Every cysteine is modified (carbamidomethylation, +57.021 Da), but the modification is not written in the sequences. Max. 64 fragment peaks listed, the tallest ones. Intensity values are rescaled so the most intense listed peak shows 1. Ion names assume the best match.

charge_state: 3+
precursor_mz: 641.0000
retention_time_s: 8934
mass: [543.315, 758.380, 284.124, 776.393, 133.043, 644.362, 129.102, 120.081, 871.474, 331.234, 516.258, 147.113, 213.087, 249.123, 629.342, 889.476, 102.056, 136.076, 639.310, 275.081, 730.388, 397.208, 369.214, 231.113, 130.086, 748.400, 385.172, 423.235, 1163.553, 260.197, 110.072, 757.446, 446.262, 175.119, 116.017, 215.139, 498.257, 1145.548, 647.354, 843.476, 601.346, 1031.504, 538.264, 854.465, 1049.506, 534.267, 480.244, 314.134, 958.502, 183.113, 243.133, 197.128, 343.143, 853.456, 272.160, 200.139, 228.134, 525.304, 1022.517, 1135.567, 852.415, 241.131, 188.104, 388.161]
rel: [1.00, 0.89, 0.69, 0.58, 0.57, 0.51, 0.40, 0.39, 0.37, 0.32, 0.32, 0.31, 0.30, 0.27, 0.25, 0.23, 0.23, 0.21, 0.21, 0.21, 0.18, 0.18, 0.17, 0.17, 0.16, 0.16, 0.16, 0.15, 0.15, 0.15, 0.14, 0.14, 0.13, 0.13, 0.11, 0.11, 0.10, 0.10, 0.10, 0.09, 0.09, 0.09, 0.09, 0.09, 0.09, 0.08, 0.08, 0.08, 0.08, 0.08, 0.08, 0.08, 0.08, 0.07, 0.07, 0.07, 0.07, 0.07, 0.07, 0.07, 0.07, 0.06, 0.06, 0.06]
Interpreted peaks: 102.056 [a1], 120.081 [F immonium], 129.102 [y1-H2O], 130.086 [y1-NH3], 133.043 [C(cam) immonium], 147.113 [y1], 197.128 [internal LT-H2O], 200.139 [internal NL-CO], 213.087 [internal PD], 215.139 [internal LT], 228.134 [internal NL], 243.133 [internal LE], 249.123 [a2], 260.197 [y2], 272.160 [y5²⁺], 275.081 [internal CN], 284.124 [internal PDA], 314.134 [internal TPD], 331.234 [y3], 385.172 [internal TPDA], 397.208 [internal PDAL], 446.262 [y4], 516.258 [y9²⁺], 525.304 [y5-H2O], 534.267 [b4], 543.315 [y5], 629.342 [b5-H2O], 644.362 [y6], 647.354 [b5], 748.400 [a6], 757.446 [y7], 758.380 [b6-H2O], 776.393 [b6], 854.465 [y8-NH3], 889.476 [b7], 1049.506 [b8], 1145.548 [b9-H2O], 1163.553 [b9]
Leading candidate: EFTRLEICNLTPDALK as its M+1 isotope
Estimated probability: 85%
Other candidates: anything else (prob. 15%)
Modified residues: only the fixed ones
Molecular formula: C84H138N22O27S
Calculated monoisotopic mass: 1918.9822 Da
Intensity explained: 76%
Cleavages seen: 12 of 15
Organism: Homo sapiens
Observed mass: 1919.978 Da (M+1 peak)
Order not shown by the fragments: E1-R4

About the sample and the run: Source organism: Homo sapiens. Conditions of this sample: material: peripheral blood mononuclear cells; treatment: untreated control; extract: cytoplasmic proteins; method: LC-MS/MS, Q Exactive. The proteins had been digested by trypsin. Which fragmentation method? HCD.